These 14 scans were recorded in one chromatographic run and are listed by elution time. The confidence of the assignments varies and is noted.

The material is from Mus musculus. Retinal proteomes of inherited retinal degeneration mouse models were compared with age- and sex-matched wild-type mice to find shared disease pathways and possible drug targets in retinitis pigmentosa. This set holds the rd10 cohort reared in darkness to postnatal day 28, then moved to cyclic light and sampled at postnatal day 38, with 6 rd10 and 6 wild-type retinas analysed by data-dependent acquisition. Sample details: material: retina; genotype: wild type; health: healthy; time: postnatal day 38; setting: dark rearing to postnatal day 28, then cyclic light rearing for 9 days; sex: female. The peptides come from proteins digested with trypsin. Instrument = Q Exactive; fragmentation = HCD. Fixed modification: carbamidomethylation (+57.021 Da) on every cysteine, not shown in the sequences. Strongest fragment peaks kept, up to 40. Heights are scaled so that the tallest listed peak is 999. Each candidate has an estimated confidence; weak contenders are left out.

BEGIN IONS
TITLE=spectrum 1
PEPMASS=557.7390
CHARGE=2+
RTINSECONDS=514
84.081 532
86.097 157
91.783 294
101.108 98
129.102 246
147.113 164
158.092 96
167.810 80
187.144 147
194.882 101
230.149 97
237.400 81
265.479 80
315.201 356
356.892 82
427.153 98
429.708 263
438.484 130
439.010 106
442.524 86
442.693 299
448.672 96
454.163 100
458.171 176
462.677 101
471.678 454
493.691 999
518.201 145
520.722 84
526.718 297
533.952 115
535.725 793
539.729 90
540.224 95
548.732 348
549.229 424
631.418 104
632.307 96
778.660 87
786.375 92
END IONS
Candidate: unidentified

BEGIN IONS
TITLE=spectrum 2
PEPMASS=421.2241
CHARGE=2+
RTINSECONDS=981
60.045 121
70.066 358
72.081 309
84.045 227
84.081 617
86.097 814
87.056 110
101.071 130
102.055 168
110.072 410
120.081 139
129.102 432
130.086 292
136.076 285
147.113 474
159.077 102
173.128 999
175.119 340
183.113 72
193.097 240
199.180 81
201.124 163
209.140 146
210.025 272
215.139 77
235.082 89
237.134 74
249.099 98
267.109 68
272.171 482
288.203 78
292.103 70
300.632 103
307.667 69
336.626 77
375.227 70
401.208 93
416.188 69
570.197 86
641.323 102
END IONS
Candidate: no reliable match

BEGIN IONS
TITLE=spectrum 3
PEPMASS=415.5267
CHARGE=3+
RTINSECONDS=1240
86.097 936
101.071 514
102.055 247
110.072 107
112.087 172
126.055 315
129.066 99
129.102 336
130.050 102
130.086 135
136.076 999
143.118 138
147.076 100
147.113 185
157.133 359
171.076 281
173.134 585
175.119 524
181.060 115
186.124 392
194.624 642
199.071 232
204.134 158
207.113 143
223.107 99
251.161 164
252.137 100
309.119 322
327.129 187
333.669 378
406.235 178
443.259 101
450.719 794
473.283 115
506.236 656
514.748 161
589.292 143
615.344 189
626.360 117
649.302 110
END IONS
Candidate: ESQAYYDGRR (firm)
Mods: none; Calculated mass: 1243.5582 Da; Precursor mass error: +0.1 ppm; Share of listed intensity explained: 49%
Fragment annotation:
175.119	y1
194.624	y3(2+)
252.137	y4(2+)
333.669	y5(2+)
450.719	y7(2+)
514.748	y8(2+)
649.302	y5-NH3
506.236	y8-NH3(2+)
199.071	b2-H2O
327.129	b3-H2O
102.055	a1
101.071	Imm-Q
112.087	Imm-R-NH3
136.076	Imm-Y

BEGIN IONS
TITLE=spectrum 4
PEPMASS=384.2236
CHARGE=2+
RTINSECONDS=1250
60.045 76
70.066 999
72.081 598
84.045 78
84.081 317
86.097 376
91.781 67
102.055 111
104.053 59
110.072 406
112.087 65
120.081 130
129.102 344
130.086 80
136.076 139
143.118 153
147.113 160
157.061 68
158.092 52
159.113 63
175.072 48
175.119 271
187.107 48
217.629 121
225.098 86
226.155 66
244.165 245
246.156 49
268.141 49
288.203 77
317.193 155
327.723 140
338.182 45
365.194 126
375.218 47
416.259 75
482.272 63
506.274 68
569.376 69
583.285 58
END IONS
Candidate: HSVSLPK (speculative)
Fragment annotation:
147.113	y1
244.165	y2
225.098	b2
129.102	y1-H2O
130.086	y1-NH3
226.155	y2-H2O
506.274	b5-H2O
375.218	parent-H2O(2+)
159.113	internal SV-CO
187.107	internal SV
60.045	Imm-S
70.066	Imm-P
72.081	Imm-V
84.081	Imm-K-NH3
86.097	Imm-L/I
110.072	Imm-H

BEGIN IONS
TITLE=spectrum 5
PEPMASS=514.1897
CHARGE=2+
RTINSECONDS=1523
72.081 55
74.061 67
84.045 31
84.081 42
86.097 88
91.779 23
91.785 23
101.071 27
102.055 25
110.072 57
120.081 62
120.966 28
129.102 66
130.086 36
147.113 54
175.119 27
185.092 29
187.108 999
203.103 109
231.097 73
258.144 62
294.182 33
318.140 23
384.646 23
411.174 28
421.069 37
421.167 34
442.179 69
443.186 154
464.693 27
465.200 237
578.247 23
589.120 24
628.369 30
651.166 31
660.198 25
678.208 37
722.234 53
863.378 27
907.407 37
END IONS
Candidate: unassigned

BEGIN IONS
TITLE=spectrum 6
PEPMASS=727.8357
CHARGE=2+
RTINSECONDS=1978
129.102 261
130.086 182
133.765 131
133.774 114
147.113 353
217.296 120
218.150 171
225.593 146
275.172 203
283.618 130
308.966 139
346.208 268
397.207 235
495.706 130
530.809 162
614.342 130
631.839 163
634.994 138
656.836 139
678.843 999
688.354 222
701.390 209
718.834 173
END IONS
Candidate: no peptide assigned

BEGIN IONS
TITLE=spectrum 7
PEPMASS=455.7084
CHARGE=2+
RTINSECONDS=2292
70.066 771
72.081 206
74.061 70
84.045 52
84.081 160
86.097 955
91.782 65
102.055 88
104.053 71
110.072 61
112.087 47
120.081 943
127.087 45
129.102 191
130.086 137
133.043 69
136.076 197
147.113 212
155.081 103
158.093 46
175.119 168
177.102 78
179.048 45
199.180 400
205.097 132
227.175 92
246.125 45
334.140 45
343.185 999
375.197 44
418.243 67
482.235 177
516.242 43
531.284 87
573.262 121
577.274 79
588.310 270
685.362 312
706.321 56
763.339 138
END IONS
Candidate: no confident match

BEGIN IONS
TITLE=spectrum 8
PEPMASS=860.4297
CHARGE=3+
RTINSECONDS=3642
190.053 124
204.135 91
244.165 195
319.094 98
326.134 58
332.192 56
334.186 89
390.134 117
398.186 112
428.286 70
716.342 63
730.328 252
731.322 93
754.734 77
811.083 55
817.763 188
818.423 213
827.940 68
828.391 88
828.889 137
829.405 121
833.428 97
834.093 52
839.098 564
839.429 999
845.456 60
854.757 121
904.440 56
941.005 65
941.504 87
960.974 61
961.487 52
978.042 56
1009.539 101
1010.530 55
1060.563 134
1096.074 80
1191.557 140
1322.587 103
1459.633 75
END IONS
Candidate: (ac)-M(ox)EAATHQVGM(ox)AGPRPVVLSGPSGAGK (good)
Mods: acetylation on the N-terminus, oxidation on M1 and oxidation on M10; Calculated mass: 2578.2632 Da; Precursor mass error: +1.6 ppm; Share of listed intensity explained: 47%; Protein: Guanylate kinase (Guk1, E9Q7K1)
Fragment annotation:
204.135	y2
332.192	y4
941.005	y20(2+)
1009.539	y21(2+)
190.053	b1
319.094	b2
390.134	b3
326.134	b3-CH4SO
839.098	parent-CH4SO(3+)
854.757	parent-NH3(3+)
839.429	parent-CH4SO(3+) iso1
941.504	y20(2+) iso1

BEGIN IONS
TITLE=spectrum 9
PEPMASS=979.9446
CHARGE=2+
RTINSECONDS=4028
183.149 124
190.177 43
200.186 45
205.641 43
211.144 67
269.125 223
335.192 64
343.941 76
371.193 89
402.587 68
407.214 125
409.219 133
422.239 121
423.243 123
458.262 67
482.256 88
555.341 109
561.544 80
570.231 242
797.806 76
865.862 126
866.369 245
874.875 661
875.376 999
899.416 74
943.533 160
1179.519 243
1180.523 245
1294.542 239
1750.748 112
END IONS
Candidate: unidentified

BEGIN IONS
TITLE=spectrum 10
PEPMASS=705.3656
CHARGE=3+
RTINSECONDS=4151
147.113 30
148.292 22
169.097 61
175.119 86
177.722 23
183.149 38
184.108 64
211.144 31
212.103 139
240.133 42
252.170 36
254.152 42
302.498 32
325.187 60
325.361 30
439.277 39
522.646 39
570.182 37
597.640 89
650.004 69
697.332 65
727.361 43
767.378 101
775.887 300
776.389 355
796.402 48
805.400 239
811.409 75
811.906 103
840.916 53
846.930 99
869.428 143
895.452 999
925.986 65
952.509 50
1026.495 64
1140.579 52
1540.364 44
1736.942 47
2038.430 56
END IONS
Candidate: no peptide assigned

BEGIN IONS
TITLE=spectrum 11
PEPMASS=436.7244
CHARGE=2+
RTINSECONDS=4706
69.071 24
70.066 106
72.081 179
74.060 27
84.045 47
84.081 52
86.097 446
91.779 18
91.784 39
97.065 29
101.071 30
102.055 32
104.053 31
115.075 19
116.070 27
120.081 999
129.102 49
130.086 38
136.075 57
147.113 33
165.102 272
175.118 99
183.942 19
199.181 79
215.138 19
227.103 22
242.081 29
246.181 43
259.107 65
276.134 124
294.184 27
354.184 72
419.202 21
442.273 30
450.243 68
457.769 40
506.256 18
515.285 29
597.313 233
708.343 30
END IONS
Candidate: no confident match

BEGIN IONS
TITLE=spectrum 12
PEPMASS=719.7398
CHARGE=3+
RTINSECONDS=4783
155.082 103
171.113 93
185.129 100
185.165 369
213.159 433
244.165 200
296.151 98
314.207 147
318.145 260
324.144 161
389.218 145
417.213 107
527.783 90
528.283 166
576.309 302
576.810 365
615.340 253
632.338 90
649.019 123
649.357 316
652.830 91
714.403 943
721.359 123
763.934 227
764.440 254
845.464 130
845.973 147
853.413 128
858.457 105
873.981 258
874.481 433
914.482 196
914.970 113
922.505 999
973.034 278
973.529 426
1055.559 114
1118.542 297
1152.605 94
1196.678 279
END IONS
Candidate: LVTPGYVPTEQDVLRSRVK (good)
Mods: none; Calculated mass: 2156.1954 Da; Precursor mass error: +1.0 ppm; Share of listed intensity explained: 62%; Protein: Guanine nucleotide-binding protein G(t) subunit alpha-1 (Gnat1, P20612)
Fragment annotation:
615.340	y10(2+)
714.403	y12(2+)
763.934	y13(2+)
845.464	y14(2+)
873.981	y15(2+)
922.505	y16(2+)
973.034	y17(2+)
649.019	y17(3+)
213.159	b2
314.207	b3
185.165	a2
155.082	internal PG
318.145	internal PGY
417.213	internal PGYV
764.440	y13(2+) iso1
845.973	y14(2+) iso1
874.481	y15(2+) iso1
973.529	y17(2+) iso1

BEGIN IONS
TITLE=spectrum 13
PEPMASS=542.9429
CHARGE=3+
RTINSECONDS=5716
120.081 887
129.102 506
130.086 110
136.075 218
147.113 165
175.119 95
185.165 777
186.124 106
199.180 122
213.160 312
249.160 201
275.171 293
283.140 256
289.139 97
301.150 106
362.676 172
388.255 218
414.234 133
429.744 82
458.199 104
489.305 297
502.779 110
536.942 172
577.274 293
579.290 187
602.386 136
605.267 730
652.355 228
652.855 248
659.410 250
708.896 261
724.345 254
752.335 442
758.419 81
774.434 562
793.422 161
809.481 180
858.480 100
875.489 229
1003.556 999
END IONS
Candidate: no reliable match

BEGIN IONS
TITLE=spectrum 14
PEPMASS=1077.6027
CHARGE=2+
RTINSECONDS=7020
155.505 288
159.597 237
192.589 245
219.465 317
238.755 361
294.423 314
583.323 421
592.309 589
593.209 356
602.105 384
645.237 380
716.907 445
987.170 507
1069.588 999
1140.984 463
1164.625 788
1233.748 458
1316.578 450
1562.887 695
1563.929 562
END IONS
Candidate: NPILERLAEQIATLCATLK (tentative)
Fragment annotation:
592.309	y5
1164.625	b10
1562.887	b14
716.907	b13-NH3(2+)